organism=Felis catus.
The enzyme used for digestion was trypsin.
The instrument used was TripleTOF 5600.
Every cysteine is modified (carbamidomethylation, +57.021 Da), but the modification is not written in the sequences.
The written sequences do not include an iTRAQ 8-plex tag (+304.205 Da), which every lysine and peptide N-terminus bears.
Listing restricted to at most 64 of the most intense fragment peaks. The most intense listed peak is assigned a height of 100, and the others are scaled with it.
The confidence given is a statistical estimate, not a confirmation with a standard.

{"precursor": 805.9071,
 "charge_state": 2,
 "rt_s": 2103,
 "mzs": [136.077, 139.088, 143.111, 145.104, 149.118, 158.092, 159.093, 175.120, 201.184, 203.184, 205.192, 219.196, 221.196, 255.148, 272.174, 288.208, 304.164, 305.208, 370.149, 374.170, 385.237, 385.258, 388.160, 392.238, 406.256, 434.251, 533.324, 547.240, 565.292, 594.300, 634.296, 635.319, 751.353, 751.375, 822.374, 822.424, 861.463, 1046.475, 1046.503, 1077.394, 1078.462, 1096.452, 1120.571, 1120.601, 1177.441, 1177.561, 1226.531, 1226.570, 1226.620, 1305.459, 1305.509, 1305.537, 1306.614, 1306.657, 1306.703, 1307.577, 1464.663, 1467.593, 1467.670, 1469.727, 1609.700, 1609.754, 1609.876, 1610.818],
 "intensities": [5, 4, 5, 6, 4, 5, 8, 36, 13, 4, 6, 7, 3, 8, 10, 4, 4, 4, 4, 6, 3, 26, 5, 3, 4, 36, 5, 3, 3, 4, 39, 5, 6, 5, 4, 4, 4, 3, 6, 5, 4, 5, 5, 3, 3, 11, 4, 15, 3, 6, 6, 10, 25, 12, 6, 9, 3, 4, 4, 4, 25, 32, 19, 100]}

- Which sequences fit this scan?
  1. EMGEAFAADIPR - 0.99

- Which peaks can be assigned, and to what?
  158.092 y1-NH3 | 175.120 y1 | 255.148 y2-NH3 | 272.174 y2 | 385.258 y3 | 406.256 a1 | 434.251 b1 | 565.292 b2 | 751.353 b4 | 1177.561 y11 | 1226.570 b9 | 1610.818 precursor

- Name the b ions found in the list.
  b1, b2, b4 and b9.

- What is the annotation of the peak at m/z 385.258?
  mz=385.258; ion=y3; description=the last 3 residues (IPR), charge 1+

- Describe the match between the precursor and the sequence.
  Calc. m/z 805.9111, error -5.0 ppm.